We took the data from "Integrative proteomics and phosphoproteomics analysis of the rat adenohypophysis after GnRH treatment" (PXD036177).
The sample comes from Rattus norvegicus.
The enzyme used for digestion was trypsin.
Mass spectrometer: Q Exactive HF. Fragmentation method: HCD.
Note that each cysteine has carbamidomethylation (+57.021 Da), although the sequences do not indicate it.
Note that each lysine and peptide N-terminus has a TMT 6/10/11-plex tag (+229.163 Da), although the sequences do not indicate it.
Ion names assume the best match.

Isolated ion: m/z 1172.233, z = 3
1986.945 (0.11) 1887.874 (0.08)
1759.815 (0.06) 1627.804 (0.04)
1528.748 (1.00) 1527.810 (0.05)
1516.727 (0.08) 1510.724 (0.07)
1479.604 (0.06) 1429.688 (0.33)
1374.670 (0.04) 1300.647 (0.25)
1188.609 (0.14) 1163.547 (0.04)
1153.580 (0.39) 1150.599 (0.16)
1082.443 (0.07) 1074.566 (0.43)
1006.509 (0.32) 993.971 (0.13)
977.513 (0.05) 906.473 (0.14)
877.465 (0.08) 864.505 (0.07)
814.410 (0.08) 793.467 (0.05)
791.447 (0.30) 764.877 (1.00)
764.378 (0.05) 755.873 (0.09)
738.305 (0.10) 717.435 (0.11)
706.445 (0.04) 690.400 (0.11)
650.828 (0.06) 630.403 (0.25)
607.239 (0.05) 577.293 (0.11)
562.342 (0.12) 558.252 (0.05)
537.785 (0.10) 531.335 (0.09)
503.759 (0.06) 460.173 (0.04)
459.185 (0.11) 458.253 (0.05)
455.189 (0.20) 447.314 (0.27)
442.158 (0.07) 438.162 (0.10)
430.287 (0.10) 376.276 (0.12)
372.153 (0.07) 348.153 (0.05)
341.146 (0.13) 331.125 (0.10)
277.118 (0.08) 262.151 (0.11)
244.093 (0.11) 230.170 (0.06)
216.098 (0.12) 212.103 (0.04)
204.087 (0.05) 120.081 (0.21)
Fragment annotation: 120.081 = Imm-F, 212.103 = internal-NP, 216.098 = internal-SQ, 230.170 = cleaved tag, 244.093 = internal-QD, 277.118 = internal-EF, 331.125 = internal-SQD, 341.146 = internal-ENP, 372.153 = internal-QDQ, 376.276 = y1, 430.287 = b2, 447.314 = y2, 455.189 = internal-PGGEN, 459.185 = internal-SQDQ, 531.335 = b3, 537.785 = y8^2+, 562.342 = y3, 630.403 = b4, 690.400 = y4, 717.435 = b5, 755.873 = y13-H2O^2+, 764.877 = y13^2+, 791.447 = y5, 814.410 = y14^2+, 877.465 = b6, 906.473 = y6, 977.513 = y7, 1006.509 = b7, 1074.566 = y8, 1153.580 = b8, 1188.609 = y9, 1300.647 = b9, 1374.670 = y11, 1429.688 = b10, 1510.724 = y13-H2O, 1516.727 = b11, 1528.748 = y13, 1627.804 = y14, 1759.815 = b13, 1887.874 = b14, 1986.945 = b15
Assignment: TVTVSCEFFESQDQVPGGENPADTQDAK (firm, 99%)
Modifications: only the fixed ones
Monoisotopic mass: 3513.6612 Da
Matched intensity: 82%
Backbone bonds with an ion: 23 of 27
Observed mass: 3513.677 Da
Order not shown by the fragments: T1-V2, Q12-D13, P16-G17, G18-E19